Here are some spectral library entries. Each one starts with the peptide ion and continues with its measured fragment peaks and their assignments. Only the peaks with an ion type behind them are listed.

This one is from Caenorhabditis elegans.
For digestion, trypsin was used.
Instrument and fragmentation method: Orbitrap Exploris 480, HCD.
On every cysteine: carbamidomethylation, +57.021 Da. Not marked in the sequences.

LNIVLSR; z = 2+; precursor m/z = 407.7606
175.12	13	y1
200.14	20	a2
211.11	23	b2-NH3
228.13	92	b2
245.12	8	y2-NH3
262.15	16	y2
341.22	9	b3
375.23	69	y3
474.30	100	y4
587.38	88	y5
684.40	10	y6-NH3
701.43	49	y6
Confidence: 0.99

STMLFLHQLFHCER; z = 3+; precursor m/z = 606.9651
120.08	55	immonium F
302.12	74	b3-H2O
464.19	50	y3
563.76	96	y8++
620.30	62	y9++
693.84	100	y10++
748.32	75	y5
750.38	60	y11++
861.42	61	y6
Confidence: 0.99

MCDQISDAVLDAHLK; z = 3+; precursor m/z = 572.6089
129.10	28	y1-H2O
130.09	22	y1-NH3
147.11	33	y1
260.20	11	y2
274.10	13	internal SDA
283.16	13	y5-H2O++
292.08	21	b2
324.13	11	internal DAH
348.71	10	y6++
397.25	10	y3
398.24	9	y7++
404.12	20	internal CDQ
407.10	11	b3
437.21	20	internal LDAH
468.29	32	y4
535.16	39	b4
583.32	71	y5
648.24	20	b5
696.40	100	y6
795.47	35	y7
850.30	23	b7
921.34	15	b8
981.53	19	y9
1068.56	28	y10
1181.65	8	y11
Confidence: 0.99